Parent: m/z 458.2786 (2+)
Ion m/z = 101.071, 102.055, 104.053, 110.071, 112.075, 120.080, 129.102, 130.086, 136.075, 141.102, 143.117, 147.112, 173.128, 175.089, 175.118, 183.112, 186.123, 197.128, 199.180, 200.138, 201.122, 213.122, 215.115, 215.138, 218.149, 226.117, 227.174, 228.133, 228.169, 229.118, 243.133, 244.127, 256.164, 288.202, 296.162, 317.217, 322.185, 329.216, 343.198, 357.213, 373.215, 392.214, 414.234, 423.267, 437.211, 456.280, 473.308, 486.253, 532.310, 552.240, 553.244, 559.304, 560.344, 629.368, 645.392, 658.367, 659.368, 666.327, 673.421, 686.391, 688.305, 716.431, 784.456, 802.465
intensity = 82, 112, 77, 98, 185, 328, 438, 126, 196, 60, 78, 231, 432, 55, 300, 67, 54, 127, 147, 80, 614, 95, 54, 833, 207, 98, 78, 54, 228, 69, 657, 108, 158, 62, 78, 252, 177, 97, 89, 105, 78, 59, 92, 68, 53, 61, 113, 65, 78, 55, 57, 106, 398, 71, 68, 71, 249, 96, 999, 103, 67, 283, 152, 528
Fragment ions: 147.112 -> y1 +K | 218.149 -> y2 +A | 317.217 -> y3 +V | 473.308 -> y5 +GV | 673.421 -> y7 +LS | 802.465 -> y8 +E | 243.133 -> b2 +IE | 129.102 -> y1-H2O | 130.086 -> y1-NH3 | 200.138 -> y2-H2O | 201.122 -> y2-NH3 | 456.280 -> y5-NH3 | 784.456 -> y8-H2O | 215.138 -> a2 | 226.117 -> int(SGV-H2O) | 244.127 -> int(SGV) | 256.164 -> int(GVV) | 343.198 -> int(SGVV) | 357.213 -> int(LSGV) | 102.055 -> imm(E)
Candidate: IELSGVVAK
Estimated probability: 99%
Formula: C41H74N10O13
Calculated mass: 914.5437 Da
Precursor mass error: -1.1 ppm
Share of listed intensity explained: 52%
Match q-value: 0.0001
From protein: Replication restart protein PriB (priB, Q9KUZ1)
Organism: Vibrio cholerae
Precursor neutral mass: 914.543 Da
Order taken from the database: L3-S4, G5-V6

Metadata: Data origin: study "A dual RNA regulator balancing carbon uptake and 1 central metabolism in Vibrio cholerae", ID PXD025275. Organism of origin: Vibrio cholerae O1 biovar El Tor str. N16961. Sample details: material: cell lysate immunoprecipitate; genotype: wild type with SPA-tagged vcdP over-expression plasmid; treatment: anti-FLAG pull-down; medium: LB; time: mid-log phase. The enzyme used for digestion was trypsin. Instrument used: Q Exactive Plus. Fragmentation used: HCD.